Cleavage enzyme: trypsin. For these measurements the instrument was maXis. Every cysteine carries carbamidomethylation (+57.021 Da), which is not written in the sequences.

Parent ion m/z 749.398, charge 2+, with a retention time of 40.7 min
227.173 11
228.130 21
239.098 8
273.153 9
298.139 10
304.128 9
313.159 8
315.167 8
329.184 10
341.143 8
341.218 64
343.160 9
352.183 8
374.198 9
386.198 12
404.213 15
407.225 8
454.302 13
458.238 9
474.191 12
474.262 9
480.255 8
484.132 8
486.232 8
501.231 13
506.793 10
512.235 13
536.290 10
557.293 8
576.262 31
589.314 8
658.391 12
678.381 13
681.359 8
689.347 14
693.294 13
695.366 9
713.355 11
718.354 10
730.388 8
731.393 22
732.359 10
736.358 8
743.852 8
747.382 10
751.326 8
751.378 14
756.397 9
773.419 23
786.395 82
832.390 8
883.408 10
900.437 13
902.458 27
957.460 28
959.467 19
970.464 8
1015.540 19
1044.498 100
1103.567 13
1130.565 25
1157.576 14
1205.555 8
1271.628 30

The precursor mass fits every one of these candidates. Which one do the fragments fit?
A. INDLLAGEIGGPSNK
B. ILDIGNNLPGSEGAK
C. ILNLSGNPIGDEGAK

The answer is C.

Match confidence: 99%
Fragment assignments:
227.173,b2
315.167,internal NLS
341.218,b3
386.198,y4-18
404.213,y4
454.302,b4
501.231,y5-18
512.235,internal PIGDE
576.262,y6
689.347,y7
695.366,b7-17
786.395,y8
883.408,y9-17
900.437,y9
957.460,y10
1044.498,y11
1157.576,y12
1271.628,y13